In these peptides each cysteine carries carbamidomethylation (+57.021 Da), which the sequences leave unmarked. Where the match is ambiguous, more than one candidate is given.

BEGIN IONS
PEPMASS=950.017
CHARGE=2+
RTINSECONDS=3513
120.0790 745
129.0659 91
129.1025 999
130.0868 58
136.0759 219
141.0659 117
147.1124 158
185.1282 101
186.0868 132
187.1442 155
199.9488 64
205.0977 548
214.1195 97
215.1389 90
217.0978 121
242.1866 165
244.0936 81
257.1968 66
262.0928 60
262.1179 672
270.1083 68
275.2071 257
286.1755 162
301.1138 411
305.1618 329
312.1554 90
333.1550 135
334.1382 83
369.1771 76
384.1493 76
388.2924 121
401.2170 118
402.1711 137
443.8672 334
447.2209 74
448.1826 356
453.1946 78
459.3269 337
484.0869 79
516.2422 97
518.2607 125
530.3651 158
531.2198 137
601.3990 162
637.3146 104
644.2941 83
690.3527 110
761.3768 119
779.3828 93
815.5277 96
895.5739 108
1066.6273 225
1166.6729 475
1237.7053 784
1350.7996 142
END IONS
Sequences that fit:
1. FGGADTLATSYTLAAALKK | 99%
Modified residues: none | Chemical formula: C86H139N21O27 | Calculated monoisotopic mass: 1898.0149 Da | Explained intensity: 78% | Bond coverage: 14 of 18 | Protein match: Electron transfer flavoprotein subunit beta (etfB, A0A0B7GYW9) | Protein positions: 89-107 | Precursor neutral mass: 1898.019 Da | Stretches of unproven order: F1-G2, T9-Y11, T12-L13
Peak assignments:
* 120.0790 = imm. F
* 129.0659 = internal-GA
* 129.1025 = y_1-H2O
* 130.0868 = y_1-NH3
* 136.0759 = imm. Y
* 147.1124 = y_1
* 185.1282 = internal-LA
* 186.0868 = internal-GGA
* 187.1442 = internal-TL-CO
* 205.0977 = b_2
* 214.1195 = internal-AAA
* 215.1389 = internal-TL
* 242.1866 = internal-LK
* 244.0936 = internal-GAD
* 257.1968 = y_2-H2O
* 262.1179 = b_3
* 275.2071 = y_2
* 286.1755 = internal-TLA
* 301.1138 = internal-GGAD
* 305.1618 = a_4
* 333.1550 = b_4
* 388.2924 = y_3
* 448.1826 = b_5
* 453.1946 = internal-TSYT
* 459.3269 = y_4
* 530.3651 = y_5
* 531.2198 = b_6-H2O
* 601.3990 = y_6
* 644.2941 = b_7-H2O
* 815.5277 = y_8
* 1166.6729 = y_11
* 1237.7053 = y_12
* 1350.7996 = y_13

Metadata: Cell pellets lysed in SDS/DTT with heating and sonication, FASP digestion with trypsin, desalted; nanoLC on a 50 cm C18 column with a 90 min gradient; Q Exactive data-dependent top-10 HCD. Conditions of this sample: material: cell pellet. The enzyme used for digestion was trypsin. Instrument used: Q Exactive.